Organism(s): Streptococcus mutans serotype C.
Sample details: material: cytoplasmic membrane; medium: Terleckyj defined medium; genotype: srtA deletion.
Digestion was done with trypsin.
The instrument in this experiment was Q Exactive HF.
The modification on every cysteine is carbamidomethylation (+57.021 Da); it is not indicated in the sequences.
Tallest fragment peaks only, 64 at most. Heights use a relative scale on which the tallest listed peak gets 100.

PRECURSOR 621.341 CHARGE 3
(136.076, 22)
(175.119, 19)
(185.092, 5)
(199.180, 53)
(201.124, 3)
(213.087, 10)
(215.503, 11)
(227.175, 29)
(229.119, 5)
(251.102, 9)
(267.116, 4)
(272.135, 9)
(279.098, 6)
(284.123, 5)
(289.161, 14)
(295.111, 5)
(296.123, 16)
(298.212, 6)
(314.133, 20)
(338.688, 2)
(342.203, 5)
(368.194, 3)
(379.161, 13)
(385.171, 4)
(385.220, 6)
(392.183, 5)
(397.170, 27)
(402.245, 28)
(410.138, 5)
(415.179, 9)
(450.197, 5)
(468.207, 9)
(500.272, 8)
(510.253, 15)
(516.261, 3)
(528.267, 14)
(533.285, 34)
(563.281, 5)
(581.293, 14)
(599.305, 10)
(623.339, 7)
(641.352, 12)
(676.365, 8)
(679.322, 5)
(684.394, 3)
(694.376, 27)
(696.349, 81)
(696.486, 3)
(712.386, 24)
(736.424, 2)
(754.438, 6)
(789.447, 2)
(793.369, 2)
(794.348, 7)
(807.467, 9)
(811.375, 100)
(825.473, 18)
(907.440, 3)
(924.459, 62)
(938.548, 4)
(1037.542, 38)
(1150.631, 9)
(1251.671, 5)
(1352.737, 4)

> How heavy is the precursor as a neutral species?
1861.001 Da, which is the difference m/z − 1.00728 multiplied by 3.

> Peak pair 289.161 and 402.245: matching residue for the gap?
The step is 113.084; leucine or isoleucine (L/I) has residue mass 113.084 and matches it.

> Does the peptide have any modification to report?
None.

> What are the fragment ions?
- 811.375: y(6)
- 696.349: y(5)
- 924.459: y(7)
- 199.180: a(2)
- 1037.542: y(8)
- 533.285: y(4)
- 227.175: b(2)
- 402.245: y(3)
- 694.376: b(7)-H2O
- 712.386: b(7)
- 136.076: imm(Y)
- 314.133: int PDT
- 175.119: y(1)
- 825.473: b(8)
- 296.123: int PDT-H2O
- 528.267: int PDTTI
- 289.161: y(2)
- 641.352: int PDTTIL
- 213.087: int PD
- 807.467: b(8)-H2O
- 1150.631: y(9)
- 251.102: int DY-CO
- 415.179: int PDTT
- 272.135: y(2)-NH3
- 794.348: y(6)-NH3
- 298.212: b(3)
- 385.220: y(3)-NH3
- 279.098: int DY
- 392.183: int IDY
- 342.203: int LID
- 679.322: y(5)-NH3
- 229.119: int ID
- 410.138: int DYM
- 295.111: int YM
- 1251.671: y(10)
- 185.092: int PD-CO
- 284.123: int APD
- 938.548: b(9)
- 267.116: int YM-CO
- 385.171: int APDT
- 201.124: int ID-CO
- 684.394: a(7)
- 516.261: y(4)-NH3
- 907.440: y(7)-NH3
- 793.369: y(6)-H2O

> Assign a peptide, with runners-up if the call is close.
IIAPDTTILIDYMLNR - confident, 99%

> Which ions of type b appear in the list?
b2, b3, b7, b8 and b9.

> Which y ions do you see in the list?
y1, y2, y3, y4, y5, y6, y7, y8, y9 and y10.

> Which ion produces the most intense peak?
Ion y(6) is the peak at m/z 811.375: the last 6 residues (DYMLNR), charge 1+.

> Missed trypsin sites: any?
None.